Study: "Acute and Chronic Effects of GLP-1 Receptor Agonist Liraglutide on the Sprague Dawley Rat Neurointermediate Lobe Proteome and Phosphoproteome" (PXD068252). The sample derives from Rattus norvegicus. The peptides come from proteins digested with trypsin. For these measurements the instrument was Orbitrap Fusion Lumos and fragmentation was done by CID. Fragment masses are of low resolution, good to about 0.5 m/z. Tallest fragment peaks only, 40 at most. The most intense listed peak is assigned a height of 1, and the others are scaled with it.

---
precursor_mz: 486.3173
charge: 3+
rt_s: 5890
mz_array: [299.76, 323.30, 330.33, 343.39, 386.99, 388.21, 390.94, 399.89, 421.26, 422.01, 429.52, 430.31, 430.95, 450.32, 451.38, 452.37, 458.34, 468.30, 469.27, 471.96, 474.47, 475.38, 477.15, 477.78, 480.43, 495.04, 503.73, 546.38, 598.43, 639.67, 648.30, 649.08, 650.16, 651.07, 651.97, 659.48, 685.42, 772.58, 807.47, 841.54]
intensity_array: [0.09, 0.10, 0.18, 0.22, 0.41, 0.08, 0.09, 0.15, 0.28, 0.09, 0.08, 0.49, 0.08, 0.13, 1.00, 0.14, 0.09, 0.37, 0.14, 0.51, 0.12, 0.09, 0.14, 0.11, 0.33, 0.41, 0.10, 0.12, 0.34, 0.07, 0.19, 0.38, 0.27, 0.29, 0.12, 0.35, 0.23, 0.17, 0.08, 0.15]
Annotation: 451.38 = y1, 598.43 = y2, 299.76 = y2^2, 685.42 = y3, 343.39 = y3^2, 399.89 = y4^2, 546.38 = b2, 659.48 = b3, 772.58 = b4, 386.99 = b4^2, 430.31 = b5^2, 390.94 = y4-H2O^2, 841.54 = b5-H2O, 495.04 = b6-H2O^2, 480.43 = parent-H2O^3, 452.37 = y1 M+1
Best candidate: (tmtpro)-QLLLSFK(tmtpro) 80% / another sequence or form 20%
Precursor neutral mass: 1455.930 Da